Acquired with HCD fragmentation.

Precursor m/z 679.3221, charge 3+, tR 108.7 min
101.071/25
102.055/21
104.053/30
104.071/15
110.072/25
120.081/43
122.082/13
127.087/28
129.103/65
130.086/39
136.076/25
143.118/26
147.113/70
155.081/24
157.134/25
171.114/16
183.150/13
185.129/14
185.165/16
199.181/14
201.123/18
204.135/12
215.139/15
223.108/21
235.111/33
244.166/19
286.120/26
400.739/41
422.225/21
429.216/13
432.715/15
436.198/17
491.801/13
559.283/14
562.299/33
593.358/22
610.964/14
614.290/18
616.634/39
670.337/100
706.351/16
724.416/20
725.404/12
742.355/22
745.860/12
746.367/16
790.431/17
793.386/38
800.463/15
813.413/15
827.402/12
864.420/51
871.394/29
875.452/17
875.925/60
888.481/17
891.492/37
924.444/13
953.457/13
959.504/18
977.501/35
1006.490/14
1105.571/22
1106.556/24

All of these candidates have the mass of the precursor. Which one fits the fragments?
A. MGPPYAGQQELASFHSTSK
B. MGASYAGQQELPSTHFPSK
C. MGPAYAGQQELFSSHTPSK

Answer: A

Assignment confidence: near certain, 99%
Assigned peaks: 101.071 = immonium Q, 102.055 = immonium E, 104.053 = immonium M, 110.072 = immonium H, 120.081 = immonium F, 129.103 = y1-H2O, 130.086 = y1-NH3, 136.076 = immonium Y, 147.113 = y1, 286.120 = b3, 422.225 = y4, 429.216 = PPYA internal, 432.715 = y8^2, 559.283 = y5, 614.290 = PPYAGQ internal, 616.634 = y17^3, 706.351 = y6, 745.860 = y14^2, 746.367 = y14^2 iso1, 793.386 = y7, 827.402 = y15^2, 864.420 = y8, 875.925 = y16^2, 924.444 = y17^2, 959.504 = y9-H2O, 977.501 = y9, 1106.556 = y10